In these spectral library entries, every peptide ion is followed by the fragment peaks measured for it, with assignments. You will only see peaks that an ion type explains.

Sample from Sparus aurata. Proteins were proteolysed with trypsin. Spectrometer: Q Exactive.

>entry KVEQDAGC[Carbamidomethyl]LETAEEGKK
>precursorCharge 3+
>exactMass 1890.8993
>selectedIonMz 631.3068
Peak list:
130.086/12% [y1-NH3]
133.043/36% [Imm-C(cam)]
147.113/13% [y1]
173.092/8% [int TA]
186.123/18% [int GK]
201.087/8% [int AE]
215.138/8% [int LE-CO]
240.097/7% [int EQ-H2O]
243.134/12% [int LE]
258.108/6% [int EQ]
259.092/7% [int EE]
315.166/7% [int EGK]
332.228/22% [y3]
336.171/8% [b6++]
357.212/9% [b3]
373.134/7% [int EQD]
381.701/7% [y7++]
444.695/6% [b8++]
461.271/25% [y4]
572.303/7% [y5-H2O]
590.313/26% [y5]
600.299/27% [b5]
661.349/40% [y6]
671.336/24% [b6]
728.356/38% [b7]
762.398/100% [y7]
871.362/10% [b8-NH3]
873.427/25% [y8-H2O]
888.386/64% [b8]
891.440/63% [y8]
1001.468/19% [b9]
1004.526/22% [y9]
1221.571/6% [y11]
Estimated confidence: 99%